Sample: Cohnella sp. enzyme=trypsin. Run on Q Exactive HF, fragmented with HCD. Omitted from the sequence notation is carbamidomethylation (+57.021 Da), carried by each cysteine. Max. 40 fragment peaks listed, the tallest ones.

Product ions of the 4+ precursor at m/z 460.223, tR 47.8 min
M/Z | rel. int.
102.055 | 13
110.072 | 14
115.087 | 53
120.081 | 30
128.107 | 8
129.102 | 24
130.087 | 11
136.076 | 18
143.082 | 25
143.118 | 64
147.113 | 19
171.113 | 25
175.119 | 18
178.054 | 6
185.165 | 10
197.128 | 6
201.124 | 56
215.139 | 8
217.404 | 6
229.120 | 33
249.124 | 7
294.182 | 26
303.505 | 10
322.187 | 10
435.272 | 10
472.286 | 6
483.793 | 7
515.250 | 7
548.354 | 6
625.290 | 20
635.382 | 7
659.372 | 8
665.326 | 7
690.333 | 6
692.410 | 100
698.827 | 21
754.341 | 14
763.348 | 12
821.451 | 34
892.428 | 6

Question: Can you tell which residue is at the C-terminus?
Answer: That is lysine (K).

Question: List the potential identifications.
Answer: AAGLEFGYHNHAFEFK, probability 99%

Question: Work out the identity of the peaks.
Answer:
  147.113 y(1)
  294.182 y(2)
  892.428 y(7)
  515.250 y(8)++
  625.290 y(10)++
  698.827 y(11)++
  763.348 y(12)++
  143.082 b(2)
  129.102 y(1)-H2O
  130.087 y(1)-NH3
  754.341 y(12)-H2O++
  115.087 a(2)
  102.055 imm(E)
  110.072 imm(H)
  120.081 imm(F)
  136.076 imm(Y)

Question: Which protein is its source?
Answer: Sugar phosphate isomerase/epimerase (KB449_27810, A0ABT6TRC8, Cohnella hashimotonis), residues 126 to 141.

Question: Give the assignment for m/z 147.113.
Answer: The signal at m/z 147.113 is annotated y(1): the last residue (K), charge 1+.

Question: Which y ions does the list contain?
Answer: y1, y2, y7, y8, y10, y11 and y12.

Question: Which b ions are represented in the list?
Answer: b2.